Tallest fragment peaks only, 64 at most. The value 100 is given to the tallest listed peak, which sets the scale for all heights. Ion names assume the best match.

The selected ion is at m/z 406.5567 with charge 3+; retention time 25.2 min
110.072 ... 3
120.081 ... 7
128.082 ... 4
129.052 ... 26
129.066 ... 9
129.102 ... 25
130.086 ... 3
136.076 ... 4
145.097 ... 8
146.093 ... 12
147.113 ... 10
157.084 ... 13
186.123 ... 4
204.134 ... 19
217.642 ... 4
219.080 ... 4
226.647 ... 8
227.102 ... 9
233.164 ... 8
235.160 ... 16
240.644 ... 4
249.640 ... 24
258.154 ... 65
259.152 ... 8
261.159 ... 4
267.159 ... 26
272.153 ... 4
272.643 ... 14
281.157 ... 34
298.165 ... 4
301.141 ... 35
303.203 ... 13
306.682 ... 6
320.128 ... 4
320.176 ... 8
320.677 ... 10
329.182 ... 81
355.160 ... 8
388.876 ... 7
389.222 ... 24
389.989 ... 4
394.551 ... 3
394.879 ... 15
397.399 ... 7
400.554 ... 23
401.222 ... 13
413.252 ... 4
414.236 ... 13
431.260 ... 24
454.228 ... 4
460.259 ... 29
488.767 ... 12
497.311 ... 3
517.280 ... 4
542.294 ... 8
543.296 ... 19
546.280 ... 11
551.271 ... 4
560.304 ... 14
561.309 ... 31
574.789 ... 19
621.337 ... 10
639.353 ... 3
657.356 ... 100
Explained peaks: 147.113: y1+; 204.134: y2+; 303.203: y3+; 431.260: y4+; 560.304: y5+; 657.356: y6+; 329.182: y6++; 389.222: b3+; 460.259: b4+; 561.309: b5+; 281.157: b5++; 129.102: y1-H2O+; 130.086: y1-NH3+; 186.123: y2-H2O+; 413.252: y4-H2O+; 414.236: y4-NH3+; 542.294: y5-H2O+; 320.176: y6-H2O++; 497.311: b5-CH4SO+; 543.296: b5-H2O+; 272.153: b5-H2O++; 272.643: b5-NH3++; 320.677: b6-H2O++; 400.554: parent-H2O+++; 219.080: int(M(+15.99)A); 227.102: int(PE); 320.128: int(M(+15.99)AT); 355.160: int(PEQ); 454.228: int(PEQV)
Candidate peptides:
- KIM(+15.99)ATPEQVGK - 0.99
Modifications: oxidation on M3
Molecular formula: C52H92N14O17S
Mass error: -0.2 ppm
Share of listed intensity explained: 57%
Cleavages seen: 8 of 10
Source protein: X-ray repair cross-complementing protein 6 (XRCC6, P12956)
Organism: Homo sapiens
Measured neutral mass: 1216.648 Da
Order not shown by the fragments: K1-M3

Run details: Sample species: Homo sapiens. Fragmentation method: HCD.